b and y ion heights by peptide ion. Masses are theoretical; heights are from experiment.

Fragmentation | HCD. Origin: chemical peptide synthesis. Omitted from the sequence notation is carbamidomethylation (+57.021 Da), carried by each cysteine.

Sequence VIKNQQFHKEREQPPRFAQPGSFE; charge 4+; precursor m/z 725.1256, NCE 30
148.060	90	y1+
213.160	15	b2+
295.129	100	y2+
341.255	2	b3+
382.161	7	y3+
455.298	5	b4+
536.235	34	y5+
583.356	2	b5+
711.415	1	b6+
745.403	4	b18+++
769.415	10	b12++
788.089	88	b19+++
820.440	3	b20+++
833.445	6	b13++
839.447	51	b21+++
868.458	100	b22+++
887.929	2	y15++
895.781	24	y22+++
917.481	17	b23+++
933.476	4	y23+++
951.977	2	y16++
1020.506	3	y17++
1181.630	4	b19++
1258.667	1	b21++
1302.183	2	b22++

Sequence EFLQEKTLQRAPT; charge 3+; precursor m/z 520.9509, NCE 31
120.066	42	y1+
217.118	45	y2+
277.118	16	b2+
288.155	4	y3+
343.203	4	y6++
444.257	24	y4+
457.775	28	y8++
522.296	64	y9++
572.315	70	y5+
586.325	75	y10++
642.867	100	y11++
685.399	30	y6+
716.401	13	y12++
721.394	7	b12++
786.447	34	y7+
914.542	7	y8+
1043.584	4	y9+

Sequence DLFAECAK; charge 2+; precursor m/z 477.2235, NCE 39
147.113	40	y1+
218.150	51	y2+
229.118	53	b2+
376.187	3	b3+
378.181	100	y3+
507.223	52	y4+
578.260	92	y5+
725.329	59	y6+